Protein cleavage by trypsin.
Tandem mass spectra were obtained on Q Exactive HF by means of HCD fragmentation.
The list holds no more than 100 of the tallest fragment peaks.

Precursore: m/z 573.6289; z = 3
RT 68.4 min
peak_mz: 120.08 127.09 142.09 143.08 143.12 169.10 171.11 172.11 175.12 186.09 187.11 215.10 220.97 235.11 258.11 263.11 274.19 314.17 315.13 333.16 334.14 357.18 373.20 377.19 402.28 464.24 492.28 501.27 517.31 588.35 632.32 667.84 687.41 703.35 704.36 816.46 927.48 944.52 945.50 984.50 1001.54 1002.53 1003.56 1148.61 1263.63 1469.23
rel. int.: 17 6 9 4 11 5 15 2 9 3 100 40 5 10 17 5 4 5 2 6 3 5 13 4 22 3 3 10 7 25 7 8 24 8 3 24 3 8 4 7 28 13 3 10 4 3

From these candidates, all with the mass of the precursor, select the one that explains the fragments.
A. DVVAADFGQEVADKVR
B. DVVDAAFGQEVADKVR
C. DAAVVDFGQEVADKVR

A
Matched b and y ion counts: 17 for A, 14 for B and 15 for C.

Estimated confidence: very strong, 99%
Peak labels: y1 = 175.12, y2 = 274.19, y3 = 402.28, y4 = 517.31, y5 = 588.35, y6 = 687.41, y7 = 816.46, y8 = 944.52, y9 = 1001.54, y9++ = 501.27, y10 = 1148.61, y11 = 1263.63, y11++ = 632.32, y12++ = 667.84, y13++ = 703.35, b2 = 215.10, b3 = 314.17, y8-NH3 = 927.48, y8-NH3++ = 464.24, y9-NH3 = 984.50, y9-H2O++ = 492.28, a2 = 187.11, int(AA) = 143.08, int(VA-CO) = 143.12, int(VA) = 171.11, int(GQ) = 186.09, int(QE) = 258.11, int(GQE) = 315.13, int(FGQ) = 333.16, int(ADF) = 334.14, int(QEV) = 357.18, imm. F = 120.08